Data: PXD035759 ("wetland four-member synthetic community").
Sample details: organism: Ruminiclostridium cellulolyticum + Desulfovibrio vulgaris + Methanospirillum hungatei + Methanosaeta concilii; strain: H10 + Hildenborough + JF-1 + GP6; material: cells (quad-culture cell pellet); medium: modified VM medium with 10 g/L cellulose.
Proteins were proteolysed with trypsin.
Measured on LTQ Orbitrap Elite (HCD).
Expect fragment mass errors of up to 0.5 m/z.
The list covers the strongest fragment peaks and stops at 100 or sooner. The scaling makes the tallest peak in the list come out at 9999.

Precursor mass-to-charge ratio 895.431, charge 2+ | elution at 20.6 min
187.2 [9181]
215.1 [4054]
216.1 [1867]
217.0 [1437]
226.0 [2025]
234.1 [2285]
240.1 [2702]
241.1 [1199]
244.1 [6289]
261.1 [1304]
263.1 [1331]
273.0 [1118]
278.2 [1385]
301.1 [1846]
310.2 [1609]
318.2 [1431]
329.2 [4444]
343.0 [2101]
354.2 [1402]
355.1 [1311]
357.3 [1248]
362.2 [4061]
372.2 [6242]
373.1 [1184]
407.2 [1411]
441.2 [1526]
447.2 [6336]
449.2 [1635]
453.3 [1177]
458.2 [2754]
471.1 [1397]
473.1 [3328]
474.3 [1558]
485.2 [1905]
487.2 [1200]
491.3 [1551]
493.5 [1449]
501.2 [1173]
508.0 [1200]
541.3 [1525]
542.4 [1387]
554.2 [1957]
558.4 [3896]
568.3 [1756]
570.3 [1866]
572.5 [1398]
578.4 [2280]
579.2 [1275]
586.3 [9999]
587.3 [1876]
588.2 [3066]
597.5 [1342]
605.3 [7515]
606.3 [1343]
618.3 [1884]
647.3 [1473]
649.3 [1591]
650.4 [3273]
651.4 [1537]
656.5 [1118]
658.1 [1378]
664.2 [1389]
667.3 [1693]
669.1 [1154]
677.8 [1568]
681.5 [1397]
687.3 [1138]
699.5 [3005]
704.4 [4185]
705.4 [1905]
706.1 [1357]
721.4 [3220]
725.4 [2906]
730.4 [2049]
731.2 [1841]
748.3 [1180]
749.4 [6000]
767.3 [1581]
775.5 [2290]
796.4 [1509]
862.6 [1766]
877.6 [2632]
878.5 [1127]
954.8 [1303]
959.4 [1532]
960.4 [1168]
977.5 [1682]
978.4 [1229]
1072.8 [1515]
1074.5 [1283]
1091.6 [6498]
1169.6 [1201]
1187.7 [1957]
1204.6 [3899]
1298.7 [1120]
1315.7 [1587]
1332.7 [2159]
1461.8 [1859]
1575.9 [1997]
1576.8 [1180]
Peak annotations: 187.2 is a2, 215.1 is b2, 234.1 is y2, 301.1 is a3, 329.2 is b3, 362.2 is y3, 441.2 is b4-NH3, 458.2 is b4, 491.3 is y4, 568.3 is b5-H2O, 586.3 is b5, 588.2 is y5-NH3, 605.3 is y5, 606.3 is y5 M+1, 699.5 is b6, 704.4 is y6, 705.4 is y6 M+1, 775.5 is y7, 796.4 is b7-NH3, 862.6 is y8, 959.4 is y9-H2O, 977.5 is y9, 978.4 is y9 M+1, 1074.5 is y10-NH3, 1091.6 is y10, 1204.6 is y11, 1315.7 is y12-NH3, 1332.7 is y12, 1461.8 is y13
Peptide matches:
1. TINEQLNDSAVNEKTN [0.99]
Modifications: none
Bonds covered: 13 of 15
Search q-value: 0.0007
Observed mass: 1788.847 Da
Cleavage: one end was not made by the enzyme